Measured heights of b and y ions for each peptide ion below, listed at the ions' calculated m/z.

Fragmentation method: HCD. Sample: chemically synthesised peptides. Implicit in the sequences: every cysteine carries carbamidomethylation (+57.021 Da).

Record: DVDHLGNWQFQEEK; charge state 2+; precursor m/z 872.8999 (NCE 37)
> 467.19 | 1.000 = b4
> 680.33 | 0.410 = y5
> 751.34 | 0.370 = b7
> 580.27 | 0.360 = b5
> 147.11 | 0.280 = y1
> 1165.53 | 0.280 = y9
> 937.42 | 0.250 = b8
> 533.26 | 0.240 = y4
> 405.20 | 0.230 = y3
> 1065.47 | 0.220 = b9
> 637.29 | 0.180 = b6
> 276.16 | 0.160 = y2
> 994.46 | 0.130 = y7
> 1278.61 | 0.130 = y10
> 215.10 | 0.100 = b2
> 808.38 | 0.100 = y6
> 469.21 | 0.080 = b8²⁺
> 1212.54 | 0.080 = b10
> 1108.51 | 0.050 = y8
> 330.13 | 0.040 = b3
> 708.34 | 0.040 = y11²⁺
> 1340.60 | 0.030 = b11
> 606.78 | 0.020 = b10²⁺
> 735.33 | 0.020 = b12²⁺
> 1469.64 | 0.020 = b12
> 765.85 | 0.010 = y12²⁺
> 1415.67 | 0.010 = y11

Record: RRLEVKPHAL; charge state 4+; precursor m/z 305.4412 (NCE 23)
> 339.54 | 1.000 = b8³⁺
> 363.22 | 0.760 = b9³⁺
> 278.17 | 0.580 = b4²⁺
> 437.25 | 0.170 = y4
> 132.10 | 0.130 = y1
> 327.71 | 0.110 = b5²⁺
> 391.75 | 0.080 = b6²⁺
> 203.14 | 0.060 = y2
> 332.71 | 0.030 = y6²⁺
> 157.11 | 0.020 = b2²⁺
> 213.65 | 0.020 = b3²⁺
> 219.13 | 0.020 = y4²⁺
> 354.89 | 0.020 = y9³⁺
> 508.81 | 0.020 = b8²⁺
> 440.28 | 0.010 = b7²⁺

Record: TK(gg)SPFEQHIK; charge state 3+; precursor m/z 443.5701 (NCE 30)
> 654.36 | 1.000 = y5
> 449.74 | 0.750 = y7²⁺
> 493.26 | 0.740 = y8²⁺
> 431.22 | 0.560 = b3
> 801.43 | 0.490 = y6
> 525.31 | 0.460 = y4
> 898.48 | 0.430 = y7
> 147.11 | 0.410 = y1
> 397.26 | 0.380 = y3
> 985.51 | 0.290 = y8
> 260.20 | 0.280 = y2
> 344.19 | 0.260 = b2
> 675.35 | 0.210 = b5
> 528.28 | 0.160 = b4
> 401.22 | 0.130 = y6²⁺
> 932.45 | 0.110 = b7
> 264.64 | 0.090 = b4²⁺
> 535.26 | 0.080 = b8²⁺
> 614.33 | 0.060 = y9²⁺
> 804.39 | 0.060 = b6
> 263.16 | 0.050 = y4²⁺
> 327.68 | 0.050 = y5²⁺
> 199.13 | 0.030 = y3²⁺
> 216.12 | 0.030 = b3²⁺
> 338.18 | 0.030 = b5²⁺

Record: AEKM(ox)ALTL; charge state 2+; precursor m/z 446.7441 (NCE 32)
> 233.15 | 1.000 = y2
> 132.10 | 0.710 = y1
> 547.25 | 0.500 = b5
> 660.34 | 0.270 = b6
> 201.09 | 0.230 = b2
> 692.40 | 0.170 = y6
> 329.18 | 0.120 = b3
> 381.20 | 0.120 = b7²⁺
> 476.22 | 0.120 = b4
> 761.39 | 0.090 = b7
> 274.13 | 0.060 = b5²⁺
> 330.67 | 0.020 = b6²⁺
> 821.44 | 0.020 = y7
> 238.61 | 0.010 = b4²⁺

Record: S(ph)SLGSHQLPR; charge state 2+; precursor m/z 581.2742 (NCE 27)
> 794.43 | 1.000 = y7
> 272.17 | 0.940 = y2
> 513.31 | 0.690 = y4
> 454.26 | 0.650 = y8²⁺
> 385.26 | 0.560 = y3
> 650.37 | 0.530 = y5
> 397.72 | 0.510 = y7²⁺
> 737.41 | 0.270 = y6
> 325.69 | 0.220 = y5²⁺
> 175.12 | 0.160 = y1
> 369.21 | 0.160 = y6²⁺
> 890.38 | 0.060 = b8